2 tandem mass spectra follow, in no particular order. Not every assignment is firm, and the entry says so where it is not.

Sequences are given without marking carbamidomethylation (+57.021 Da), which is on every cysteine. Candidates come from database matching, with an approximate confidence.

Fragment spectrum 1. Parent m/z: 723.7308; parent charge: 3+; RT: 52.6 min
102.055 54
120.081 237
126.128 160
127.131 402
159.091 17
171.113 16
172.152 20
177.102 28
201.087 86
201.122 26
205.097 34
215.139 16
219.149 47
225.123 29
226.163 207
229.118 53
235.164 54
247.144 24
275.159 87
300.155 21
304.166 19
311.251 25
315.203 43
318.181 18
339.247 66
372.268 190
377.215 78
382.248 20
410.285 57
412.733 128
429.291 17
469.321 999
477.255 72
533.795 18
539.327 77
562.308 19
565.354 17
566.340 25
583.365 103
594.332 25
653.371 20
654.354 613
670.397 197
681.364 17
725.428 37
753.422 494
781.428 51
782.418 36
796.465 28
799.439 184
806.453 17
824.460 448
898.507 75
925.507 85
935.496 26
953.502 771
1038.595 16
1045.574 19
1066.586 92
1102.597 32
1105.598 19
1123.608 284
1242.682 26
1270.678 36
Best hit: no reliable match
Measured neutral mass: 2168.171 Da

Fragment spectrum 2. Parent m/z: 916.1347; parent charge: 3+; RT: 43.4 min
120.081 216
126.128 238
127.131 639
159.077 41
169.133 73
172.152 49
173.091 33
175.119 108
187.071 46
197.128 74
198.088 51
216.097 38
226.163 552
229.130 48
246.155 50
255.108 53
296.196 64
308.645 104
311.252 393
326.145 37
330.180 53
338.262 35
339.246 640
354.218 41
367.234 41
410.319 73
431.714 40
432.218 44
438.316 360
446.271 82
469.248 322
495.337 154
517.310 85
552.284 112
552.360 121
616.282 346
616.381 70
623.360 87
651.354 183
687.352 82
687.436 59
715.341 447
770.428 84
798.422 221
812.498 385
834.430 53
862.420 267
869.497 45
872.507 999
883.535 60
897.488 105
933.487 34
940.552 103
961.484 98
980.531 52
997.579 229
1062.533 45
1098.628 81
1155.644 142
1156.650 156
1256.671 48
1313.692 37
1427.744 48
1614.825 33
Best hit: LKGADMVFVTAGEGGGTGTGGAPVVASIAR
Match probability: 90%
Competing matches: none
Measured neutral mass: 2745.382 Da
Annotation:
120.081 imm(F)
175.119 y1
198.088 int. GGT-H2O
216.097 int. GGT
229.130 y2-NH3
246.155 y2
296.196 int. PVV
367.234 int. APVV
446.271 y4
517.310 y5
616.381 y6
812.498 y8
834.430 y20-NH3++
883.535 y9
940.552 y10
997.579 y11
1098.628 y12
1155.644 y13
1156.650 y13 isotope
1427.744 y17

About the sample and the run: The sample analysed here came from Actinosynnema pretiosum. Digest: trypsin. The instrument in this experiment was Orbitrap Fusion Lumos; ions were fragmented by HCD.